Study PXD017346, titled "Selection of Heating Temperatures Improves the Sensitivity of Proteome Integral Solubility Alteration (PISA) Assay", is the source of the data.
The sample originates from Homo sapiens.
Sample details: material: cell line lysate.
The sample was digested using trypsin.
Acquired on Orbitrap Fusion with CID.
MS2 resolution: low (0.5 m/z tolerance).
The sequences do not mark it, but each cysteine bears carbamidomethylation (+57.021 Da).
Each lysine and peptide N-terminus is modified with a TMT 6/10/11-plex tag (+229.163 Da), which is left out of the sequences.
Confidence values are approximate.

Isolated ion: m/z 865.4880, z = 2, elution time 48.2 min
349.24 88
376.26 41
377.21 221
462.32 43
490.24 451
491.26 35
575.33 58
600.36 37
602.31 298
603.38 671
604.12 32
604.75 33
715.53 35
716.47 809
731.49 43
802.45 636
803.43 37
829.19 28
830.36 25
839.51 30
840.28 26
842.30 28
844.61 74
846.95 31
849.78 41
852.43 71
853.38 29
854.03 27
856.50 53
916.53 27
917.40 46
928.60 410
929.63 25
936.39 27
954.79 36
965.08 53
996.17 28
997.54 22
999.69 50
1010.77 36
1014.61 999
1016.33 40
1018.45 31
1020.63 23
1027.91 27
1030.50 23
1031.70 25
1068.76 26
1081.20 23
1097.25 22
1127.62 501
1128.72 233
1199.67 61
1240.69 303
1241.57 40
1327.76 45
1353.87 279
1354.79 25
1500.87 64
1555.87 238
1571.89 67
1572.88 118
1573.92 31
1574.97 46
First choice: FLLLPDAEAQLDR [0.99]
Molecular formula: C76[13C]4H129N18[15N]O23 | Calculated mass: 1728.9613 Da | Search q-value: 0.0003 | Protein: Transmembrane protein 128 (TMEM128, Q5BJH2) | Position in protein: 14-26 | Observed mass: 1728.961 Da
Peak assignments: y5 = 602.31 | y6 +E = 731.49 | y7 +A = 802.45 | y8 +D = 917.40 | y9 +P = 1014.61 | y10 +L = 1127.62 | y11 +L = 1240.69 | y12 +L = 1353.87 | b1 +F = 377.21 | b2 +L = 490.24 | b3 +L = 603.38 | b4 +L = 716.47 | b6 +PD = 928.60 | b7 +A = 999.69 | b8 +E = 1128.72 | b9 +A = 1199.67 | b10 +Q = 1327.76 | b12 +LD = 1555.87 | y9-NH3 = 997.54 | a1 = 349.24 | a2 = 462.32 | precursor-H2O 2+ = 856.50 | b2 isotope = 491.26 | y7 isotope = 803.43 | b6 isotope = 929.63 | y11 isotope = 1241.57 | y12 isotope = 1354.79